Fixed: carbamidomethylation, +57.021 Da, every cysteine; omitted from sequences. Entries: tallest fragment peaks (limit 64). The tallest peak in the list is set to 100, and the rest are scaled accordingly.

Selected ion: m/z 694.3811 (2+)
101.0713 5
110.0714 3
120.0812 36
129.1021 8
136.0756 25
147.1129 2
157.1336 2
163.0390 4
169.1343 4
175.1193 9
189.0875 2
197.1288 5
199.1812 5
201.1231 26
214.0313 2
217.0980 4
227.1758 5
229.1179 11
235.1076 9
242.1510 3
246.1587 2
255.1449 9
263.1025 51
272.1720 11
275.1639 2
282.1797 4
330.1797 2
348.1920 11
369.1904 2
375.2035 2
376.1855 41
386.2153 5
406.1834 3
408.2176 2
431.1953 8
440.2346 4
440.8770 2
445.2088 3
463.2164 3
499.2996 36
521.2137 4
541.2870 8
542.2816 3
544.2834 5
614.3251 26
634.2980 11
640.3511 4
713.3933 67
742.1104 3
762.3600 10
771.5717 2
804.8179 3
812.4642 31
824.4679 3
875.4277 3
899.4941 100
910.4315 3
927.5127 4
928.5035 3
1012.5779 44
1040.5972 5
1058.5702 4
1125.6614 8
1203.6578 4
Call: FDILSVVDLNPR
Reliability: confident, 99%
Chemical formula: C63H102N16O19
Precursor mass error: -2.2 ppm
Cleavages seen: 10 of 11
From protein: Exportin-T (XPOT, O43592)
Protein's organism: Homo sapiens
Measured neutral mass: 1386.748 Da
Order not fixed by the main ion series: F1-D2
Matched peaks:
899.4941: y8+
713.3933: y6+
263.1025: b2+
1012.5779: y9+
376.1855: b3+
499.2996: y4+
120.0812: immonium F
812.4642: y7+
201.1231: int. LS
614.3251: y5+
229.1179: int. DI
272.1720: y2+
348.1920: a3+
255.1449: y2-NH3+
175.1193: y1+
235.1076: a2+
1125.6614: y10+
227.1758: int. IL
386.2153: y3+
199.1812: int. IL-CO
369.1904: y3-NH3+

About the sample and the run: The sample was sourced from Homo sapiens. Fragmentation technique: HCD.